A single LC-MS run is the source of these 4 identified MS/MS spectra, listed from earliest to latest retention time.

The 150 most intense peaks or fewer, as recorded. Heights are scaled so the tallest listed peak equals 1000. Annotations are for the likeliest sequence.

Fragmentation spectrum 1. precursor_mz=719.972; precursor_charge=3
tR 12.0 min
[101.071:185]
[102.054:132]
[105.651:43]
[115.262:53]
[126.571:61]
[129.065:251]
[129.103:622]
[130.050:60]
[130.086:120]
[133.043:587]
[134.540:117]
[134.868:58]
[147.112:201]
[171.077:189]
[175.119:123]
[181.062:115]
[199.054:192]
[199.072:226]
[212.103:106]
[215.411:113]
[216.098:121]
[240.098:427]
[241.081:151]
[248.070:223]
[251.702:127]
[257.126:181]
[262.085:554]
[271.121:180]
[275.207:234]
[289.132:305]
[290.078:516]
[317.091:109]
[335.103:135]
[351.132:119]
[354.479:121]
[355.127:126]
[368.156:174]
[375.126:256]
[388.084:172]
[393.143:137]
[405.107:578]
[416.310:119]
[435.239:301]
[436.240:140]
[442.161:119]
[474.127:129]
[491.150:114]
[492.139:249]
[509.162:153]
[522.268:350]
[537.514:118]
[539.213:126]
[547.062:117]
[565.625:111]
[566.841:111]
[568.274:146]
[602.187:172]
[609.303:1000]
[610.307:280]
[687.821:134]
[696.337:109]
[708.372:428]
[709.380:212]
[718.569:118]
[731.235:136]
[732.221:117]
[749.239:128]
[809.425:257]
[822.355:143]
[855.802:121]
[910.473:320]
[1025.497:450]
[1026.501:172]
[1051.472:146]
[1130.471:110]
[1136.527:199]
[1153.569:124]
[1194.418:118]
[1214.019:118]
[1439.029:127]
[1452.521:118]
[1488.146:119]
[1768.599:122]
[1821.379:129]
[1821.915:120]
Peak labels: y(1) (147.112), y(2) (275.207), y(3) (435.239), y(4) (522.268), y(5) (609.303), y(6) (708.372), y(7) (809.425), y(8) (910.473), y(9) (1025.497), y(10) (1153.569), b(2) (290.078), b(3) (405.107), b(4) (492.139), b(6) (749.239), y(1)-H2O (129.103), y(1)-NH3 (130.086), y(10)-NH3 (1136.527), y(10)-H2O++ (568.274), y(12)-H2O++ (696.337), b(4)-H2O (474.127), b(5)-H2O (602.187), b(6)-H2O (731.235), b(6)-NH3 (732.221), a(1) (133.043), a(2) (262.085), SQ internal (216.098), SC[+57.0215] internal (248.070), QQ internal (257.126), C[+57.0215]K internal (289.132), SSC[+57.0215]-H2O internal (317.091), SSC[+57.0215] internal (335.103), imm(Q) (101.071), imm(E) (102.054), y(3) iso1 (436.240), y(5) iso1 (610.307), y(6) iso1 (709.380), y(9) iso1 (1026.501)
Interpretation: C[+57.0215]EDSQEQQQDTTVSSC[+57.0215]KK 99%
Calculated mass: 2156.8950 Da

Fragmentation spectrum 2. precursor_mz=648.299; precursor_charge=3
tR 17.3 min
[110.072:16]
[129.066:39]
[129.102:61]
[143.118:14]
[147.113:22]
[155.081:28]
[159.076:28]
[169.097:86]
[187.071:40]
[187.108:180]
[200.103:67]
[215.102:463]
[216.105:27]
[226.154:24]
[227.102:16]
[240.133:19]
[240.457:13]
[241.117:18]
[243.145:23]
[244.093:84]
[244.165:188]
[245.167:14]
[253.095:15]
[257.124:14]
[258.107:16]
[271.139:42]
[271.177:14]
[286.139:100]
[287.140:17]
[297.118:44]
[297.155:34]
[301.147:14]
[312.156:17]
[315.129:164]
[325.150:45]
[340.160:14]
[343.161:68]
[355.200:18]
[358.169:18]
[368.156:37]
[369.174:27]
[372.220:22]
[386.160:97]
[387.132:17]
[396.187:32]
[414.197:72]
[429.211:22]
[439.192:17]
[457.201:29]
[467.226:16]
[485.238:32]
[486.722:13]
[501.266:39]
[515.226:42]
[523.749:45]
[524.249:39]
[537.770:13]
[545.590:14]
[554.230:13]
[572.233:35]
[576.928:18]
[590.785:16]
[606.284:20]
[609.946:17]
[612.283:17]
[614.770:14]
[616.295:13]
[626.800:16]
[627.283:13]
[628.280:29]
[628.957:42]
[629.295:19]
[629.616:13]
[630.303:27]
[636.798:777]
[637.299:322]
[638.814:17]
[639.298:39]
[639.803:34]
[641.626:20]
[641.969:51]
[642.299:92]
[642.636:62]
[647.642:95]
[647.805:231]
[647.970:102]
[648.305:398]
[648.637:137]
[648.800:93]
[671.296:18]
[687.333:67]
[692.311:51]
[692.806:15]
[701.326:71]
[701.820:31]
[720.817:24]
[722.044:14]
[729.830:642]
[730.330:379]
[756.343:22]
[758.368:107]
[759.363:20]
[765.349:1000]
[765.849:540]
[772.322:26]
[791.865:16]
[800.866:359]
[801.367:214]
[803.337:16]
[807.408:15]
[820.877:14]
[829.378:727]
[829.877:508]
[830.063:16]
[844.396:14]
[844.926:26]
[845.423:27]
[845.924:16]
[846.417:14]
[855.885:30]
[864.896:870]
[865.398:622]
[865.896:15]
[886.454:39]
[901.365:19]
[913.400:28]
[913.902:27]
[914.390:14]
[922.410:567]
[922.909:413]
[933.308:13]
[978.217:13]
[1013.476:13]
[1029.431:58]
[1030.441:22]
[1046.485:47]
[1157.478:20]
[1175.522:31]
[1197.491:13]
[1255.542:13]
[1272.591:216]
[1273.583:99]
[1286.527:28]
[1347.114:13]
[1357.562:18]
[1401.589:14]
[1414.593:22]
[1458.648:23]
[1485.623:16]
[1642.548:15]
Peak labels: y(1) (147.113), y(2) (244.165), y(3) (372.220), y(4) (501.266), y(5) (630.303), y(6) (687.333), y(7) (758.368), y(8) (886.454), y(9) (1046.485), y(9)++ (523.749), y(11) (1272.591), y(11)++ (636.798), y(13) (1458.648), y(13)++ (729.830), y(14)++ (765.349), y(15)++ (800.866), y(16)++ (829.378), y(17)++ (864.896), y(18)++ (922.410), b(2) (215.102), b(3) (286.139), b(4) (343.161), b(5) (414.197), b(6) (485.238), b(8) (671.296), y(1)-H2O (129.102), y(2)-H2O (226.154), y(3)-NH3 (355.200), y(11)-NH3++ (628.280), y(12)-H2O++ (692.311), y(13)-H2O++ (720.817), y(14)-H2O++ (756.343), y(15)-H2O++ (791.865), y(17)-H2O++ (855.885), y(18)-H2O++ (913.400), b(4)-H2O (325.150), b(5)-H2O (396.187), b(6)-H2O (467.226), a(2) (187.108), p-H2O+++ (642.299), AG internal (129.066), DA-CO internal (159.076), DA internal (187.071), AGA internal (200.103), EP internal (227.102), DAG internal (244.093), GAAG internal (257.124), EQ internal (258.107), AGAA internal (271.139), DAGA internal (315.129), PEC[+57.0215] internal (387.132), PEC[+57.0215]K internal (515.226), b(2) iso1 (216.105), y(2) iso1 (245.167), b(3) iso1 (287.140), y(9)++ iso1 (524.249), y(11)++ iso1 (637.299), p-H2O+++ iso1 (642.636), y(13)++ iso1 (730.330), y(14)++ iso1 (765.849), y(15)++ iso1 (801.367), y(16)++ iso1 (829.877), y(17)++ iso1 (865.398), y(17)++ iso2 (865.896), y(18)-H2O++ iso1 (913.902), y(18)++ iso1 (922.909), y(11) iso1 (1273.583)
Interpretation: VDAGAAGEPEC[+57.0215]KAGEEQPK 99%
Calculated mass: 1941.8738 Da

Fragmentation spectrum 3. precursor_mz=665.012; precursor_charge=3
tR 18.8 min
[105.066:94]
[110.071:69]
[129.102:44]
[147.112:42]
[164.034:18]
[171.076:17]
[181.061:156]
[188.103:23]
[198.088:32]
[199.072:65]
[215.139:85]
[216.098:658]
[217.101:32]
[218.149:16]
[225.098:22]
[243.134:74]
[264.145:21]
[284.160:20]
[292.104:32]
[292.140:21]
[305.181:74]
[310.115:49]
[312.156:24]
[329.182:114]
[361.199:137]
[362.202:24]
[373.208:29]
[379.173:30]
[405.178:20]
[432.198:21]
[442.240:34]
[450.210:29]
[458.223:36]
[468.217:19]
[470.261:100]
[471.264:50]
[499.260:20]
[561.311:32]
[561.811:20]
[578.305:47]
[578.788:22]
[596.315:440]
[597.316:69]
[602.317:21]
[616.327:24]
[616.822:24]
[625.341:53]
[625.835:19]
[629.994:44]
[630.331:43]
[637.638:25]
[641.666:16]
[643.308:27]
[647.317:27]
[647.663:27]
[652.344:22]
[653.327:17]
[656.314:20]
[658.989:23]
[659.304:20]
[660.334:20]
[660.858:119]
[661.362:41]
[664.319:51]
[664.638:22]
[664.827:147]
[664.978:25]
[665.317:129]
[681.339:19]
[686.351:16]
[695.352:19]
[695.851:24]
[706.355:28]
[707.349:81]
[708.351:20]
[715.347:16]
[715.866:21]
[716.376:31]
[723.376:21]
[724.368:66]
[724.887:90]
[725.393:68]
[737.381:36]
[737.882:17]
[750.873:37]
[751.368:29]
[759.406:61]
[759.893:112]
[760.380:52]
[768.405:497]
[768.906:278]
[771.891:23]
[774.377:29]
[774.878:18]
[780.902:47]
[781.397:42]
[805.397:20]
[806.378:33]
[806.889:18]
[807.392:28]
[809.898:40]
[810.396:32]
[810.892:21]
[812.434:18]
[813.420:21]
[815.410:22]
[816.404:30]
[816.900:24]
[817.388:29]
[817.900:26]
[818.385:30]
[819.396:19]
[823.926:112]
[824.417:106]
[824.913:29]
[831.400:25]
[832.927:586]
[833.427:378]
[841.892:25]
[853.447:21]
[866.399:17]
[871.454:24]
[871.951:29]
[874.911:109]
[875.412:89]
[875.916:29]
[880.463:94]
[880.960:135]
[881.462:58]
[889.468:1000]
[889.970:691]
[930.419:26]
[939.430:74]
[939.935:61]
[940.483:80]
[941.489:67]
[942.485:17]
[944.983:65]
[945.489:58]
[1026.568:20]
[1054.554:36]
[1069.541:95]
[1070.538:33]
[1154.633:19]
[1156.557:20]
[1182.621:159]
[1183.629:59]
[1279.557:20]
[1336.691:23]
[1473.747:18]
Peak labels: y(1) (147.112), y(2) (218.149), y(3) (305.181), y(4) (442.240), y(5) (499.260), y(6) (596.315), y(7) (724.368), y(10)++ (561.311), y(11)++ (625.341), y(12)++ (660.858), y(13)++ (724.887), y(14)++ (768.405), y(15)++ (832.927), y(16)++ (889.468), b(2) (216.098), b(3) (329.182), b(4) (458.223), b(10)++ (578.788), y(1)-H2O (129.102), y(6)-H2O (578.305), y(7)-H2O (706.355), y(7)-NH3 (707.349), y(11)-NH3++ (616.822), y(12)-NH3++ (652.344), y(13)-NH3++ (716.376), y(14)-H2O++ (759.406), y(14)-NH3++ (759.893), y(15)-H2O++ (823.926), y(15)-NH3++ (824.417), y(16)-H2O++ (880.463), y(16)-NH3++ (880.960), y(17)-NH3++ (944.983), b(2)-H2O (198.088), b(2)-NH3 (199.072), b(3)-NH3 (312.156), a(2) (188.103), LE-CO internal (215.139), HS internal (225.098), LE internal (243.134), PGH internal (292.140), PGHS internal (379.173), PGHSA internal (450.210), imm(H) (110.071), b(2) iso1 (217.101), y(10)++ iso1 (561.811), y(6) iso1 (597.316), y(12)++ iso1 (661.362), y(7)-NH3 iso1 (708.351), y(13)++ iso1 (725.393), y(14)++ iso1 (768.906), y(15)-NH3++ iso1 (824.913), y(15)++ iso1 (833.427), y(16)-NH3++ iso1 (881.462), y(16)++ iso1 (889.970), y(17)-NH3++ iso1 (945.489)
Interpretation: SQLESQAQRQIQPGHSAK 99%
Calculated mass: 1992.0137 Da

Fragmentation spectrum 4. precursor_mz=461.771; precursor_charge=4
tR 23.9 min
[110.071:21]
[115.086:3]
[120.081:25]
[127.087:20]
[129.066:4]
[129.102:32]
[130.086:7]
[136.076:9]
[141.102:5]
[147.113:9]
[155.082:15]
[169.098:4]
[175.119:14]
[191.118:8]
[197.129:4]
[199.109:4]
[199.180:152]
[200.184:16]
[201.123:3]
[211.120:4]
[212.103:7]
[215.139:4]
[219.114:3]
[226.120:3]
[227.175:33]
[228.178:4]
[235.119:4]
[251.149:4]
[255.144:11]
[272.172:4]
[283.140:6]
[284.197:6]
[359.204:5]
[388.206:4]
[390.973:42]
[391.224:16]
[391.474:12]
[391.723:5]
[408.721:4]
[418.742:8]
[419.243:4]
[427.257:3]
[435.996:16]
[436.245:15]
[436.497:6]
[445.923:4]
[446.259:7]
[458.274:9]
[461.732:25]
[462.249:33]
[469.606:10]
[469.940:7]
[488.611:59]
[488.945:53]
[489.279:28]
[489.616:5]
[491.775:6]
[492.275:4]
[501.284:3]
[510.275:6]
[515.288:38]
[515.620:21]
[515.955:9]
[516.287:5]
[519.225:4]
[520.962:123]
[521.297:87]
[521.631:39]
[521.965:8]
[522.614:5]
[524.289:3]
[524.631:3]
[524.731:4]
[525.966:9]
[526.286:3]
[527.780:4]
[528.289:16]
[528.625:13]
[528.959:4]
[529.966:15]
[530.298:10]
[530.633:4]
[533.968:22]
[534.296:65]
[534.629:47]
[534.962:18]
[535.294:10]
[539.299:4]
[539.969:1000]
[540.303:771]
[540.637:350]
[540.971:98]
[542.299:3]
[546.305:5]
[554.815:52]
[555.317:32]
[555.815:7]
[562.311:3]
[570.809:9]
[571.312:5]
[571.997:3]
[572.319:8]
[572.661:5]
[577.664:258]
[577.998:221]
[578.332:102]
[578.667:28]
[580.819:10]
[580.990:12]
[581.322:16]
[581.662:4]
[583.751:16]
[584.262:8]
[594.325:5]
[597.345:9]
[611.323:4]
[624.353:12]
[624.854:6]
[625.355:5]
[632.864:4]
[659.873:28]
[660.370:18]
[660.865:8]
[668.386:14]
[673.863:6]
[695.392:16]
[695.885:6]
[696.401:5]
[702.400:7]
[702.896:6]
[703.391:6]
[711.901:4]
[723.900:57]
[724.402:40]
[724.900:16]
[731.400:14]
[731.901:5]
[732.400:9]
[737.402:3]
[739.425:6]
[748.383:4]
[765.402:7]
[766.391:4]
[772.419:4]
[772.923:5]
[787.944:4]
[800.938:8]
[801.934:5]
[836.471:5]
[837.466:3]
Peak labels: y(1) (175.119), y(2) (272.172), y(3) (359.204), y(4) (458.274), y(8)++ (427.257), y(11)++ (554.815), y(12)++ (632.864), y(13)++ (668.386), y(13)+++ (445.923), y(14)+++ (469.606), y(15)+++ (488.611), y(16)+++ (520.962), y(16)++++ (390.973), y(17)+++ (539.969), y(18)+++ (577.664), b(2) (227.175), b(3) (284.197), y(2)-NH3 (255.144), y(5)-NH3 (597.345), y(7)-NH3 (739.425), y(8)-NH3 (836.471), y(8)-NH3++ (418.742), y(11)-NH3++ (546.305), y(12)-NH3++ (624.353), y(13)-NH3++ (659.873), y(14)-NH3++ (695.392), y(15)-NH3++ (723.900), y(16)-NH3++ (772.419), y(17)-NH3++ (800.938), a(2) (199.180), GP-CO internal (127.087), GA internal (129.066), PA-CO internal (141.102), GP internal (155.082), PA internal (169.098), GPG internal (212.103), PGA internal (226.120), GPGA internal (283.140), a(2) iso1 (200.184), b(2) iso1 (228.178), y(16)++++ iso1 (391.224), y(16)++++ iso2 (391.474), y(16)++++ iso3 (391.723), y(8)-NH3++ iso1 (419.243), y(14)+++ iso1 (469.940), y(15)+++ iso1 (488.945), y(15)+++ iso2 (489.279), y(15)+++ iso3 (489.616), y(16)+++ iso1 (521.297), y(16)+++ iso2 (521.631), y(16)+++ iso3 (521.965), y(17)+++ iso1 (540.303), y(17)+++ iso2 (540.637), y(17)+++ iso3 (540.971), y(11)++ iso1 (555.317), y(11)++ iso2 (555.815), y(18)+++ iso1 (577.998), y(18)+++ iso2 (578.332), y(18)+++ iso3 (578.667), y(12)-NH3++ iso1 (624.854), y(12)-NH3++ iso2 (625.355), y(13)-NH3++ iso1 (660.370), y(15)-NH3++ iso1 (724.402), y(15)-NH3++ iso2 (724.900), y(16)-NH3++ iso1 (772.923)
Interpretation: LLGPGAARPASPAARVSPR 90%
Calculated mass: 1843.0540 Da

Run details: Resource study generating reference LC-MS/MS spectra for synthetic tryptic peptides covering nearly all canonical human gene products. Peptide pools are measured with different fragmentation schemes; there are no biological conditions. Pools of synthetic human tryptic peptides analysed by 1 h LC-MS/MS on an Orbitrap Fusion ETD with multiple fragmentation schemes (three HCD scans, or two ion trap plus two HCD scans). Experimental condition: run type: standard. Fragmented using HCD. Material: synthetic peptides.